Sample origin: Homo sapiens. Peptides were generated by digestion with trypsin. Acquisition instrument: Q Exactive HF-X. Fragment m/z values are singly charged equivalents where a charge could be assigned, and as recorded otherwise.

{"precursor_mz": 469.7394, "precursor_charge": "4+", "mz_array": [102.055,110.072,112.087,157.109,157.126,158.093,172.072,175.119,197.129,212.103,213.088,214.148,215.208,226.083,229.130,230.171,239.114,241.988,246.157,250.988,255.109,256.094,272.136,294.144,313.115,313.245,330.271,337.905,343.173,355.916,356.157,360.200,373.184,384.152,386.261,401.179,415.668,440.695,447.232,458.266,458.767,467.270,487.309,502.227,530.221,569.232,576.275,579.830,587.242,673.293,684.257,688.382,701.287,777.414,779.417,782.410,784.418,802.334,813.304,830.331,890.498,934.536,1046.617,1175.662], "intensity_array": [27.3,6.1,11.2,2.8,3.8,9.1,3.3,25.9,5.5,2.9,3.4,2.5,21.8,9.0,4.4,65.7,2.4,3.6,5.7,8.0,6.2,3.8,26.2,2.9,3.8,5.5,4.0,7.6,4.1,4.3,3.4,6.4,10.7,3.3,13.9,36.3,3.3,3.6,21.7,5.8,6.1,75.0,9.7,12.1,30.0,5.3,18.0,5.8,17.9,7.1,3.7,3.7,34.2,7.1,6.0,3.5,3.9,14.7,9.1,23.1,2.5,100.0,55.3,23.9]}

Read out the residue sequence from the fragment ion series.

The neutral mass is 1874.928 Da for the 4+ precursor at m/z 469.7394.

y series, C-terminal residue first, counted from water plus a proton (19.018):
y1 175.119: +156.101 = R
y2 246.157: +71.038 = A
y3 360.200: +114.043 = N
y4 447.232: +87.032 = S
y5 576.275: +129.043 = E
y7 1046.617: +470.342 = a mass that would fit K(+229.16) + L/I
y8 1175.662: +129.045 = E
From the last y ion up to MH+: 700.27 = a gap that this step does not resolve

Beginning at a proton (1.007), read the b ions from the N-terminus:
b2 272.136: +271.129 = a mass that would fit D + R
b3 401.179: +129.043 = E
b4 530.221: +129.042 = E
b5 587.242: +57.021 = G
b6 701.287: +114.045 = N
b7 830.331: +129.044 = E

From these steps alone: [gap 271.129]EEGNE[gap 470.342]ESNAR.

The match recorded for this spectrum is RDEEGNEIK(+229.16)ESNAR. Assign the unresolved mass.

RD weighs 271.128, for the gap of 271.129.
IK(+229.16) weighs 470.342, for the gap of 470.342.
Peptide mass: 1874.929 Da (calculated).

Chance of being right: 99%
Peak labels: imm. E = 102.055, imm. R-NH3 = 112.087, y1-H2O = 157.109, y1-NH3 = 158.093, internal GN = 172.072, y1 = 175.119, y2-NH3 = 229.130, intact tag = 230.171, y2 = 246.157, b2-NH3 = 255.109, b2 = 272.136, y3-NH3 = 343.173, y3 = 360.200, a3 = 373.184, b3-NH3 = 384.152, b3 = 401.179, b7++ = 415.668, y4 = 447.232, y6-H2O++ = 458.266, y6-H2O++ M+1 = 458.767, y6++ = 467.270, internal K(+229.16)E = 487.309, a4 = 502.227, b4 = 530.221, b5-H2O = 569.232, y5 = 576.275, b5 = 587.242, a6 = 673.293, b6-NH3 = 684.257, internal K(+229.16)ESN = 688.382, b6 = 701.287, a7 = 802.334, b7-NH3 = 813.304, b7 = 830.331, y7 = 1046.617, y8 = 1175.662